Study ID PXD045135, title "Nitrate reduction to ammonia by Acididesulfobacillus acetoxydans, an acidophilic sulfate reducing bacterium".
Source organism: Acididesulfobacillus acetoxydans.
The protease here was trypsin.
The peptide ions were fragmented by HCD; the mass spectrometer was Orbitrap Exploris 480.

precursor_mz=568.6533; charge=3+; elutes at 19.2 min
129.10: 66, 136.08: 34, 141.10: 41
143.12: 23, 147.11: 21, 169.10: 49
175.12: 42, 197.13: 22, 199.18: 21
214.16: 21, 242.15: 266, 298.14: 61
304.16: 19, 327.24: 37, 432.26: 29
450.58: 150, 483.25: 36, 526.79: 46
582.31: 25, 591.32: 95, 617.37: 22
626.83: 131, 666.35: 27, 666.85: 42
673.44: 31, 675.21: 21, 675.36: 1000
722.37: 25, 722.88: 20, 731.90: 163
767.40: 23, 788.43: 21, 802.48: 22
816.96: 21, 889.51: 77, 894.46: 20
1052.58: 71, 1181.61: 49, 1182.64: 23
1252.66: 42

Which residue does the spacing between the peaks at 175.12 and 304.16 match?
The gap amounts to 129.04; the matching residue is glutamate (E) at residue mass 129.04.

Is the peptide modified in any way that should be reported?
Nope.

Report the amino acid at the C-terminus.
Arginine, written R.

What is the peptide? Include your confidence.
AGILPAEYSEKLKER (prob. 99%)

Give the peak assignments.
136.08	immonium Y
141.10	int(PA-CO)
169.10	int(PA)
175.12	y1
214.16	a3
242.15	b3
298.14	int(PAE)
304.16	y2
432.26	y3
526.79	y8++
582.31	y9-H2O++
591.32	y9++
626.83	y10++
666.35	y11-H2O++
666.85	y11-H2O++ isotope
673.44	y5
675.36	y11++
731.90	y12++
802.48	y6
816.96	y14++
889.51	y7
1052.58	y8
1252.66	y10

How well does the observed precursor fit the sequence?
Theory gives m/z 568.6491; the error is then +7.4 ppm.